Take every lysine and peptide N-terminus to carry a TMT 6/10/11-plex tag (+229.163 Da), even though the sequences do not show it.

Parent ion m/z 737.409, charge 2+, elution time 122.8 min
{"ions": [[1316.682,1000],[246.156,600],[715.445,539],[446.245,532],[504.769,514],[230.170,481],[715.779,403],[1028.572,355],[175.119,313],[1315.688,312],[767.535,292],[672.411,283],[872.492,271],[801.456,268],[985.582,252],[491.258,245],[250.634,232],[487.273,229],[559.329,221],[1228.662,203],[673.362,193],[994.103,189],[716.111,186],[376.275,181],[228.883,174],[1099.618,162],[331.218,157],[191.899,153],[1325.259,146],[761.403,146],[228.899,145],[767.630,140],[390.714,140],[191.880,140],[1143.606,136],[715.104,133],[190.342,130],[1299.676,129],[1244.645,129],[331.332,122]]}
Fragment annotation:
- 246.16: y2
- 446.25: b2
- 230.17: tag ion
- 1028.57: y9
- 175.12: y1
- 672.41: b4
- 872.49: b6
- 801.46: b5
- 985.58: b7
- 559.33: b3
- 1228.66: b9
- 673.36: y6
- 1099.62: b8
- 331.22: b1
- 1143.61: y10
Possible identities:
#1 TDLIEALNEAR - 99%
Mods: only the fixed ones; Formula: C60[13C]4H109N16[15N]O22; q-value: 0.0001; Species: Lacticaseibacillus rhamnosus; Neutral mass: 1472.803 Da; Order not shown by the fragments: none

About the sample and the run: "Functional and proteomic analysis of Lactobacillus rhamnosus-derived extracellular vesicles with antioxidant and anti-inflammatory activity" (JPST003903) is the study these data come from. Sample source (organism): Lacticaseibacillus rhamnosus. Recorded for this sample: strain: BS-Pro-8 (KCTC 15876BP); material: bacterial vesicles (extracellular vesicles and cell-derived vesicles, pooled); method: TMT 6-plex, nano-LC C18, Orbitrap Exploris 480; tmt channels: extracellular vesicles and cell-derived vesicles. Cleavage enzyme: trypsin. These are HCD spectra.